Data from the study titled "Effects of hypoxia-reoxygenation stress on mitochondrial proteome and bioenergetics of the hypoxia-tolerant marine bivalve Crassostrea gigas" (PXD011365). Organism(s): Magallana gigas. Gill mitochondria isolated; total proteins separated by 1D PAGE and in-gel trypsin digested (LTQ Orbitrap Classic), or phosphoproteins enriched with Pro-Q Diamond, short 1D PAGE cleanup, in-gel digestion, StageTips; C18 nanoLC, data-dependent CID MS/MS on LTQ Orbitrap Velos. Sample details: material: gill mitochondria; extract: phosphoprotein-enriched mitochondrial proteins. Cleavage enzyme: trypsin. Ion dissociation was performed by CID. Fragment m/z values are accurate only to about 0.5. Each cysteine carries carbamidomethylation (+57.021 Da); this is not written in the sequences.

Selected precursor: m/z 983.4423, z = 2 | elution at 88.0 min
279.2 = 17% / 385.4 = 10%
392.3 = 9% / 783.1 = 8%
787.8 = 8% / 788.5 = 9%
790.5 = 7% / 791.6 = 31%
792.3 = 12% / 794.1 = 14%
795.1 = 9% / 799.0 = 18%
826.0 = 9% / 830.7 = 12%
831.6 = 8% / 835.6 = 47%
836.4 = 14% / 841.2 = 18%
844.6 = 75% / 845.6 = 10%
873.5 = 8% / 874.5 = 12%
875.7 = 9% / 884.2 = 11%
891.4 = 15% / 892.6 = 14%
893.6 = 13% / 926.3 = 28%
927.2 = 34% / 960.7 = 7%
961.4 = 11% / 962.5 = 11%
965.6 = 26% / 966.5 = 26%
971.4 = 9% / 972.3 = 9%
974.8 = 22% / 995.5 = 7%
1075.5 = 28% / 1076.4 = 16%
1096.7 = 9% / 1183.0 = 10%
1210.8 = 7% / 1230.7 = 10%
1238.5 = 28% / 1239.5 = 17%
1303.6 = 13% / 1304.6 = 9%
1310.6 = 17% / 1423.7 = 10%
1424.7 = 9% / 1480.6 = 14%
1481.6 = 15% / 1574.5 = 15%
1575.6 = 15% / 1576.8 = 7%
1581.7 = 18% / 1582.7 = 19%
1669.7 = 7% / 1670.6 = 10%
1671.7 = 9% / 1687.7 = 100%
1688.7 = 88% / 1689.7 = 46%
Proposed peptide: DGLVTGGQYNSHQGCLPY - 99%
PTMs: only the fixed ones | Molecular formula: C84H124N24O29S | Monoisotopic mass: 1964.8687 Da | Precursor mass error: +0.7 ppm | Intensity explained: 52% | Backbone bonds with an ion: 9 of 17 | Specificity: one end was not made by the enzyme | Order taken from the database: D1-V4, G7-Q8, H12-C15, P17-Y18
Assigned peaks:
279.2,y2
392.3,y3
787.8,b15++
791.6,y14++
844.6,b16++
873.5,b9-H2O
874.5,y7
891.4,b9
961.4,y8
1075.5,y9
1076.4,y9 isotope
1238.5,y10
1239.5,y10 isotope
1423.7,y12
1424.7,y12 isotope
1480.6,y13
1481.6,y13 isotope
1574.5,b15
1575.6,b15 isotope
1581.7,y14
1582.7,y14 isotope
1669.7,b16-H2O
1670.6,b16-NH3
1671.7,b16-NH3 isotope
1687.7,b16
1688.7,b16 isotope